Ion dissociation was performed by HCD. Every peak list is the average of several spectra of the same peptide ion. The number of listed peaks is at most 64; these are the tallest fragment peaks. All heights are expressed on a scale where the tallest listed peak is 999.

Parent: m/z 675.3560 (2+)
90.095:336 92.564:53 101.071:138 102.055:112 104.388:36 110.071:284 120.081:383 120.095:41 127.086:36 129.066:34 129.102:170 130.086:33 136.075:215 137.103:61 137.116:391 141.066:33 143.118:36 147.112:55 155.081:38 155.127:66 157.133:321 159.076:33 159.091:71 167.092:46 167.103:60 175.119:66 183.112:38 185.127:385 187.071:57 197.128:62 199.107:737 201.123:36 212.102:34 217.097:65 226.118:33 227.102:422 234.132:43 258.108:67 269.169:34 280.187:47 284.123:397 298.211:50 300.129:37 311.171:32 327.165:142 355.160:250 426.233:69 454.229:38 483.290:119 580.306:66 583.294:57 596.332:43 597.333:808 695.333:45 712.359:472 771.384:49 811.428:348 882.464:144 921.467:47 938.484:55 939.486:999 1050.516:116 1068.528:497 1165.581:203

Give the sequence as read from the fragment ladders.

Precursor m/z 675.3560, charge 2+, neutral mass 1348.697 Da.

y series read C-terminus first; origin at water plus a proton (19.018):
y? 298.211: +279.193 = an unresolved gap
y? 483.290: +185.079 = a gap that could be A + N, or G + Q
y? 597.333: +114.043 = N
y? 712.359: +115.026 = D
y? 811.428: +99.069 = V
y? 882.464: +71.036 = A
y? 939.486: +57.022 = G
y? 1068.528: +129.042 = E
The whole peptide (MH+) lies 281.18 above the last y ion, matching an unresolved gap

In the b series, reading runs from the N-terminus and begins at a proton (1.007):
b2 185.127: +184.120 = a gap that could be A + L/I
b? 1165.581: +980.454 = an unresolved gap
Last b -> MH+ - H2O (whole peptide): 166.11 = R(+10.01)

The complement of y 1068.528 lies 97.06 from b 185.127: P
The complement of y 298.211 lies 113.08 from b 1165.581: L/I

From these steps alone: <gap 184.120>PEGAVDN<gap 185.079>LR(+10). Mass does not tell L from I, so L stands for either.

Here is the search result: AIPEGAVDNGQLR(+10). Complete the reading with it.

184.120 = AI (calculated 184.121)
185.079 = GQ (calculated 185.080)
Calculated mass 1348.697 Da; observed 1348.697 Da.

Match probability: 0.99
Peaks accounted for: 298.211 = y2, 483.290 = y4, 597.333 = y5, 712.359 = y6, 811.428 = y7, 882.464 = y8, 939.486 = y9, 1068.528 = y10, 583.294 = y11^2, 185.127 = b2, 1165.581 = b12, 580.306 = y5-NH3, 695.333 = y6-NH3, 921.467 = y9-H2O, 1050.516 = y10-H2O, 157.133 = a2, 129.066 = int GA, 159.076 = int EG-CO, 187.071 = int EG, 199.107 = int PE-CO, 227.102 = int PE, 258.108 = int EGA, 284.123 = int PEG, 300.129 = int NGQ, 355.160 = int PEGA, 454.229 = int PEGAV, 101.071 = imm(Q), 102.055 = imm(E)